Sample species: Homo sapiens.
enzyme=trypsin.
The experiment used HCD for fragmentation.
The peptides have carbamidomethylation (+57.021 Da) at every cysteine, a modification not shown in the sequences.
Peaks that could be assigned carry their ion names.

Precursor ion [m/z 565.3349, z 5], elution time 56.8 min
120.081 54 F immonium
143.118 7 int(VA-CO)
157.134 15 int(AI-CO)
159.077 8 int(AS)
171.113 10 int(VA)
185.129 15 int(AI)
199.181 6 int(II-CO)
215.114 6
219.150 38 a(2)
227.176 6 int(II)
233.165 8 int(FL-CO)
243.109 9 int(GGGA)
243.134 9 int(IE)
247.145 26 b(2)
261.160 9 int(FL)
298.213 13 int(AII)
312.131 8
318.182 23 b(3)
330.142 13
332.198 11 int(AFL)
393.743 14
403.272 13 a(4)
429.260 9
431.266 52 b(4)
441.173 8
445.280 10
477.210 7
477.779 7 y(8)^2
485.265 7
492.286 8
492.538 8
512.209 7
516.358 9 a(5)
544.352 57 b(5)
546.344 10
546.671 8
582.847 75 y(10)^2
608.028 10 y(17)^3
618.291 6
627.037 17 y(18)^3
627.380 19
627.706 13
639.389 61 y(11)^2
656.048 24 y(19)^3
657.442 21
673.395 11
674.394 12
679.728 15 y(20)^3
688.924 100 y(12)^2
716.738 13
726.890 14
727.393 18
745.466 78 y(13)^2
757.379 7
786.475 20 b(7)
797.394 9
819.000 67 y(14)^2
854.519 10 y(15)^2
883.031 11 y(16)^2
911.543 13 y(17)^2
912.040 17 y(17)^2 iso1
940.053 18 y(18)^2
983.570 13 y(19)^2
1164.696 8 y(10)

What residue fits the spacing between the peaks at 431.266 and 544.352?
The gap is 113.086, which matches leucine or isoleucine (L/I), residue mass 113.084.

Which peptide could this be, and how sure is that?
FVAIIIEASGGGAFLVLPLHKTGRIDK 99%